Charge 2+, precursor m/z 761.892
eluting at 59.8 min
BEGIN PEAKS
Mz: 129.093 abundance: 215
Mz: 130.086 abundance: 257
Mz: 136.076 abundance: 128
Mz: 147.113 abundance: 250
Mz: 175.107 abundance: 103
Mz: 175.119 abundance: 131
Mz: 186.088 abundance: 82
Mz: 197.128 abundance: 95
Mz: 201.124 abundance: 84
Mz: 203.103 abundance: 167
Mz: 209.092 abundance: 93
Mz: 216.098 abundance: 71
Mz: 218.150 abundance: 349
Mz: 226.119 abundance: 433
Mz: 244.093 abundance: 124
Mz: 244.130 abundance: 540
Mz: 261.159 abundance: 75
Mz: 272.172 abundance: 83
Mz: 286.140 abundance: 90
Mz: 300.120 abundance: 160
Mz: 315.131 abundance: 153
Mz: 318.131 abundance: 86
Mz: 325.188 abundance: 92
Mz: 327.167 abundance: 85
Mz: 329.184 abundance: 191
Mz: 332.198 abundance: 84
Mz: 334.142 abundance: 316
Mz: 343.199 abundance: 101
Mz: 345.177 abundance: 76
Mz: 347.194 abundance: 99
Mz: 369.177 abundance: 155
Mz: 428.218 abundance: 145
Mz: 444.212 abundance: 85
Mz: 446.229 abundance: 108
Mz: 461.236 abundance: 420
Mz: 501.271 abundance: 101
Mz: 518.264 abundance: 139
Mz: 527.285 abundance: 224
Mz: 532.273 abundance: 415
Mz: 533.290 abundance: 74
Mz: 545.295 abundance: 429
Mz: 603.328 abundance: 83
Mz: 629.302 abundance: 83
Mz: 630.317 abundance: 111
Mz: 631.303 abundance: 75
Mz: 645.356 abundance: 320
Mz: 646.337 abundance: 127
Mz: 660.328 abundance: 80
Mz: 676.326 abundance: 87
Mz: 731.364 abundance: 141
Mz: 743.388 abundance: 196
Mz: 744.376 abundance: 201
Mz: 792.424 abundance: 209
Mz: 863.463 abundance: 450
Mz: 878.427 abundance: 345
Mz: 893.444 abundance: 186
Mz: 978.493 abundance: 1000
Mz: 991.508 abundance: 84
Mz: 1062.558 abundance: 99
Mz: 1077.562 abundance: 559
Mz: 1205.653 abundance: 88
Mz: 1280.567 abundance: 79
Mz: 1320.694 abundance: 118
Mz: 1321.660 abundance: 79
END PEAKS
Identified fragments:
147.113	y1
218.150	y2
347.194	y3
461.236	y4
532.273	y5
645.356	y6
792.424	y7
863.463	y8
978.493	y9
1077.562	y10
1205.653	y11
603.328	y11^2+
1320.694	y12
203.103	b2
318.131	b3
446.229	b4
545.295	b5
660.328	b6
731.364	b7
878.427	b8
991.508	b9
1062.558	b10
130.086	y1-NH3
201.124	y2-NH3
329.184	y3-H2O
444.212	y4-NH3
300.120	b3-H2O
428.218	b4-H2O
527.285	b5-H2O
175.107	a2
186.088	internal AN
216.098	internal NE-CO
244.093	internal NE
244.130	internal DK
261.159	internal FL
286.140	internal VDA
315.131	internal ANE
327.167	internal TDK-H2O
332.198	internal AFL
334.142	internal DAF
343.199	internal DKV
345.177	internal TDK
Possible identities: {"TTDKVDAFLANEAK": "almost certain"}
Elemental formula: C66H107N17O24
Matched intensity: 75%
Bond coverage: 12 of 13
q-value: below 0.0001
From protein: 6-phosphogluconate dehydrogenase, decarboxylating (g.11512, A0A1B6F0W7)
Neutral mass: 1521.769 Da

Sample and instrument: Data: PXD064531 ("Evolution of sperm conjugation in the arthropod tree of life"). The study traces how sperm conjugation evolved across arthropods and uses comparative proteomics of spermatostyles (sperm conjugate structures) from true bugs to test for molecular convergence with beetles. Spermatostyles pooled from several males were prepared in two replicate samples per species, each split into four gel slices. The sample: organism: Cuerna striata; material: spermatostyles (pooled from several males); extract: SDS-PAGE gel slice, in-gel tryptic digest; fraction: gel slice 3. For digestion, trypsin was used. The instrument used was Orbitrap Fusion Lumos.